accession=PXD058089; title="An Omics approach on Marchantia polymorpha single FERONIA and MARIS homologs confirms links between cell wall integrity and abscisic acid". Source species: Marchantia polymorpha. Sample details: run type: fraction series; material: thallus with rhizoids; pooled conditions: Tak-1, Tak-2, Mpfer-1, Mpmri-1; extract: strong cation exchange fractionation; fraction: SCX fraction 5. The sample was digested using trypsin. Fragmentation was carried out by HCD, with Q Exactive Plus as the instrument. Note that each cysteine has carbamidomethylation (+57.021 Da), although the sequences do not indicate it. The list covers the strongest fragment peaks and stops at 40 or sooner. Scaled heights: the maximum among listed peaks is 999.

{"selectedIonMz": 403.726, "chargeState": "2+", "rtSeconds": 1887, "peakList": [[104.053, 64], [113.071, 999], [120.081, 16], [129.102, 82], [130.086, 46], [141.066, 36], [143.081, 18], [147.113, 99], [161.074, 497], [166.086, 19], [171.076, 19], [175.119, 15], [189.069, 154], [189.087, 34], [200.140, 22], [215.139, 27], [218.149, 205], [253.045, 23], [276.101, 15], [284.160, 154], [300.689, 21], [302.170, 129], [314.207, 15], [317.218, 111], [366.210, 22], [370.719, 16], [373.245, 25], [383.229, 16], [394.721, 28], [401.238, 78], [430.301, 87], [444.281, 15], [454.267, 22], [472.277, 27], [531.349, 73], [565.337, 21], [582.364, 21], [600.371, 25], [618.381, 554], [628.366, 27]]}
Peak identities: 147.113 y1, 218.149 y2, 317.218 y3, 430.301 y4, 531.349 y5, 618.381 y6, 189.069 b2, 276.101 b3, 129.102 y1-H2O, 130.086 y1-NH3, 200.140 y2-H2O, 600.371 y6-H2O, 300.689 y6-H2O++, 366.210 y7-H2O++, 161.074 a2, 394.721 precursor-H2O++, 171.076 int(ST-H2O), 189.087 int(ST), 215.139 int(TL), 284.160 int(STL-H2O), 302.170 int(STL), 314.207 int(TLV), 401.238 int(STLV), 104.053 Imm-M
ID: GMSTLVAK
Confidence: firm, 99%
Mods: none
Monoisotopic mass: 805.4368 Da
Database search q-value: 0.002
Species: Marchantia polymorpha
Measured neutral mass: 805.437 Da
Peptide ends: one end was not made by the enzyme